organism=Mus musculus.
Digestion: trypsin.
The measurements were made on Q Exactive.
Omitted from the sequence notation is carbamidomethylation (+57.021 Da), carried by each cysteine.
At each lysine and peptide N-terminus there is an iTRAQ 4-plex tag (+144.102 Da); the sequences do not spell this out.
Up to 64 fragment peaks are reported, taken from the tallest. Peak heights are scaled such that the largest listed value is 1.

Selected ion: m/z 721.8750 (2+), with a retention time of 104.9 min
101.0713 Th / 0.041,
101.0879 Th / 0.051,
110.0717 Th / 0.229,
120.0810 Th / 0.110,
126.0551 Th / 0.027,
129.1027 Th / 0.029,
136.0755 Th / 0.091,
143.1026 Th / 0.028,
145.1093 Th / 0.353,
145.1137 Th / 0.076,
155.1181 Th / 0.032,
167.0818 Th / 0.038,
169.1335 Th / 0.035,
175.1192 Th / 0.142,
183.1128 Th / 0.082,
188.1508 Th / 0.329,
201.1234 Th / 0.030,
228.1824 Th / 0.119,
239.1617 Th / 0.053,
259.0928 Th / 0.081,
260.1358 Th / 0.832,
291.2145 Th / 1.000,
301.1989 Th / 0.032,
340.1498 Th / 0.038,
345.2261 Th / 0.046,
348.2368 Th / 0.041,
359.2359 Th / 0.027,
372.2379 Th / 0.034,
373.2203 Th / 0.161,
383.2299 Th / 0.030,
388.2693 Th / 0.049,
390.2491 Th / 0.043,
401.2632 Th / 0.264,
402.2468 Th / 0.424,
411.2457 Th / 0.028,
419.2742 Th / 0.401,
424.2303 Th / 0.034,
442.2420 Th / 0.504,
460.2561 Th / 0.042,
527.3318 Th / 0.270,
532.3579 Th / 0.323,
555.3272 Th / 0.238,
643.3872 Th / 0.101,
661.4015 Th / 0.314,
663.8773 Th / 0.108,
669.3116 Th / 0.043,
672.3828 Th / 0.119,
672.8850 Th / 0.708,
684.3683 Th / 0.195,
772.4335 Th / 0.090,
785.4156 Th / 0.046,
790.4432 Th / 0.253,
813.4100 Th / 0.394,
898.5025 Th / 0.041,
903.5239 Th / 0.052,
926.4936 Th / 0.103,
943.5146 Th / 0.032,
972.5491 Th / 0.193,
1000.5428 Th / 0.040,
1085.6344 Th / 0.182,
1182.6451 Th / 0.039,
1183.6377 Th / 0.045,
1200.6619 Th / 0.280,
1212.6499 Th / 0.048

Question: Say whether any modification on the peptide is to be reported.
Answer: Yes, the peptide bears phosphorylation on S3.

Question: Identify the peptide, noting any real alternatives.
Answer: DLS(ph)LEEIQK
Reliability: very high, 99%

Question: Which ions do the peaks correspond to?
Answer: 291.2145: y1, 419.2742: y2, 532.3579: y3, 661.4015: y4, 790.4432: y5, 903.5239: y6, 260.1358: b1, 373.2203: b2, 401.2632: y2-H2O, 402.2468: y2-NH3, 643.3872: y4-H2O, 772.4335: y5-H2O, 972.5491: y7-H3PO4, 1085.6344: y8-H3PO4, 442.2420: b3-H3PO4, 555.3272: b4-H3PO4, 684.3683: b5-H3PO4, 813.4100: b6-H3PO4, 926.4936: b7-H3PO4, 345.2261: a2, 672.8850: precursor-H3PO4++, 259.0928: int EE, 101.0713: imm. Q, 145.1093: cleaved tag

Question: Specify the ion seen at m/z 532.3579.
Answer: The signal at m/z 532.3579 is annotated y3: the last 3 residues (IQK), charge 1+.

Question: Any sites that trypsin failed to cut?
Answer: No, none.

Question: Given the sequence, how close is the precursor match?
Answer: Compared with the calculated m/z (721.8727), the error amounts to +3.1 ppm.